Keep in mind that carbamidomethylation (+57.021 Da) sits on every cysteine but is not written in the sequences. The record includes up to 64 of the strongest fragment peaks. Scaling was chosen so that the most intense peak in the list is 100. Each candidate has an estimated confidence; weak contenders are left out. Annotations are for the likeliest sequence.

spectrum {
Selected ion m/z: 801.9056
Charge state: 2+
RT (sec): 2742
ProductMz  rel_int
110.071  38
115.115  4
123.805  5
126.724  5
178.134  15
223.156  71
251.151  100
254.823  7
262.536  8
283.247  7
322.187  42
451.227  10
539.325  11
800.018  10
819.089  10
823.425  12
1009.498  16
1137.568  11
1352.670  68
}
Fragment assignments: 322.187 y2+; 451.227 y3+; 823.425 y7+; 1009.498 y8+; 1137.568 y9+; 1352.670 y11+; 251.151 b2+; 223.156 a2+; 110.071 Imm-H
Top candidate: HITNQWTSALEFR
Estimated probability: 0.99
Calculated mass: 1601.7950 Da | Precursor error: +1.0 ppm | Matched intensity: 82% | Protein match: Mitochondrial disaggregase (CLPB, Q9H078) | Residues whose order the peaks leave open: H1-I2, T3-N4, T7-L10, F12-R13

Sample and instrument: The sample was obtained from Homo sapiens. Proteins were proteolysed with trypsin. Fragmentation was carried out by HCD.